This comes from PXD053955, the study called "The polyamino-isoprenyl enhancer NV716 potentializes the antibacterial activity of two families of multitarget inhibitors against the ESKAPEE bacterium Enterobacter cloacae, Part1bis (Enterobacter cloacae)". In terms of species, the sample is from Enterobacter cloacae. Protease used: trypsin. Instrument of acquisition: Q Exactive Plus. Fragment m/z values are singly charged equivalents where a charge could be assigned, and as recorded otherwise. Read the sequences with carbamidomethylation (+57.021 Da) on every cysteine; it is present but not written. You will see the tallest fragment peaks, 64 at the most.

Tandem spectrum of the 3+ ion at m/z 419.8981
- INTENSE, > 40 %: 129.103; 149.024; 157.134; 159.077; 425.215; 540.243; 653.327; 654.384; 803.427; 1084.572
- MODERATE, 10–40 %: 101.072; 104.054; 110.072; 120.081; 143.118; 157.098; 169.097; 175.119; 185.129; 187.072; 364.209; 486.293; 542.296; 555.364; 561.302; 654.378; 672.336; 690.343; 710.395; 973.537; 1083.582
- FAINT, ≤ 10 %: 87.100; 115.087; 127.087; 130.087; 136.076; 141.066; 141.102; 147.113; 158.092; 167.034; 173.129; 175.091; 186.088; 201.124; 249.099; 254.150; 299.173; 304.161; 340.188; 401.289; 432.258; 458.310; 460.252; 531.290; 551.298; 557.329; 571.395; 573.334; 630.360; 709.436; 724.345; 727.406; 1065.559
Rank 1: GVQGLLEEKER
Confidence: confident, 99%
Alternative assignments: none
Modifications: none | Chemical formula: C53H92N16O19 | Monoisotopic mass: 1256.6725 Da | Explained intensity: 36% | Backbone bonds with an ion: 8 of 10 | Order not shown by the fragments: G1-V2, G4-L5
Ion assignments: 101.07 (Q immonium) | 129.10 (a2) | 157.10 (b2) | 158.09 (y1-NH3) | 175.12 (y1) | 299.17 (int. QGL) | 304.16 (y2) | 432.26 (y3) | 542.30 (b10++) | 551.30 (y9++) | 561.30 (y4) | 672.34 (y5-H2O) | 690.34 (y5) | 803.43 (y6) | 973.54 (y8) | 1065.56 (b10-H2O) | 1083.58 (b10) | 1084.57 (y9-NH3)